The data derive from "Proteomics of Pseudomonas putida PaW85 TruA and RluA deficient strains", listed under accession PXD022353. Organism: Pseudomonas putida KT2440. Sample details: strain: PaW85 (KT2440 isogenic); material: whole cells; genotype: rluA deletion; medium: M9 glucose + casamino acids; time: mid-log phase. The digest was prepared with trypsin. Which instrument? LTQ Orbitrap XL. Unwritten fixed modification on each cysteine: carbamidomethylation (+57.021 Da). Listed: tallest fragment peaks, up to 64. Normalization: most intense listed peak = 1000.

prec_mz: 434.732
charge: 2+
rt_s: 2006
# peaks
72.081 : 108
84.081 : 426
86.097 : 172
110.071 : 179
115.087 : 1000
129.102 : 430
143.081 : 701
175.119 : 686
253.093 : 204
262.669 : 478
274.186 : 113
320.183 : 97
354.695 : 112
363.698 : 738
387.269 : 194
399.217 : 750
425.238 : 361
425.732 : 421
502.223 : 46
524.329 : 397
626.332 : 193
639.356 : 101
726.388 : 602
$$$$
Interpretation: AASDHLVR, strong
Modified residues: none
Calculated monoisotopic mass: 867.4563 Da
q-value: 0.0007
From protein: dTDP-glucose 4,6-dehydratase (rffG, Q88LZ1)
Precursor neutral mass: 867.449 Da
Interpreted peaks: {"115.087": "a2", "399.217": "y7++", "363.698": "y6++", "143.081": "b2", "175.119": "y1", "726.388": "y6", "262.669": "y4++", "425.732": "prec-H2O++", "524.329": "y4", "253.093": "internal DH", "387.269": "y3", "110.071": "imm H", "86.097": "imm L/I", "274.186": "y2", "354.695": "y6-H2O++", "72.081": "imm V", "639.356": "y5", "320.183": "y5++"}